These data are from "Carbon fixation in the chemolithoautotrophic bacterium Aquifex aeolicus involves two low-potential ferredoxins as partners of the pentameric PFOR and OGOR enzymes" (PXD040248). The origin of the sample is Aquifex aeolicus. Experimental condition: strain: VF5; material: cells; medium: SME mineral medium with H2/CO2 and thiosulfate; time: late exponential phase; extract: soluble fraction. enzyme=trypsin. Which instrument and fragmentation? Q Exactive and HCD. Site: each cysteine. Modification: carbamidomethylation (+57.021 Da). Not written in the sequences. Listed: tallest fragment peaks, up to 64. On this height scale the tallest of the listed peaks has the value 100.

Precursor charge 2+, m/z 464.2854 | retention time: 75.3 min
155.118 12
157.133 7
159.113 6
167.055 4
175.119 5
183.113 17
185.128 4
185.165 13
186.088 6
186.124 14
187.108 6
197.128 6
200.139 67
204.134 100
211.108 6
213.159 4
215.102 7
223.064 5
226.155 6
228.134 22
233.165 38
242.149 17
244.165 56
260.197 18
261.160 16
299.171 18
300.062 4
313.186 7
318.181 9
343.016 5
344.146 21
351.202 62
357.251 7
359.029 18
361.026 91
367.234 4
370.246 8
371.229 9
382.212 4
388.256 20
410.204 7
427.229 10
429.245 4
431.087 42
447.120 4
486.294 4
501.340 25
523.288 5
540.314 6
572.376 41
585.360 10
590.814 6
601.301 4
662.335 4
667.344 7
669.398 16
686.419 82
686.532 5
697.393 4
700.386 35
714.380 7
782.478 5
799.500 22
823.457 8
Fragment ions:
ion	m/z
b3	242.149
y2	260.197
internal ALN	299.171
internal ALQ	313.186
y3-H2O	370.246
y3-NH3	371.229
y3	388.256
b5-NH3	410.204
b5	427.229
y4	501.340
b6-NH3	523.288
b6	540.314
y5	572.376
y6-NH3	669.398
y6	686.419
y7-NH3	782.478
y7	799.500
Proposed peptide: GALNALQLK, 99%
Formula: C41H74N12O12
Calculated mass: 926.5549 Da
Error: +1.4 ppm
Explained intensity: 28%
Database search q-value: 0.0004
Observed mass: 926.556 Da
Order taken from the database: G1-A2, L8-K9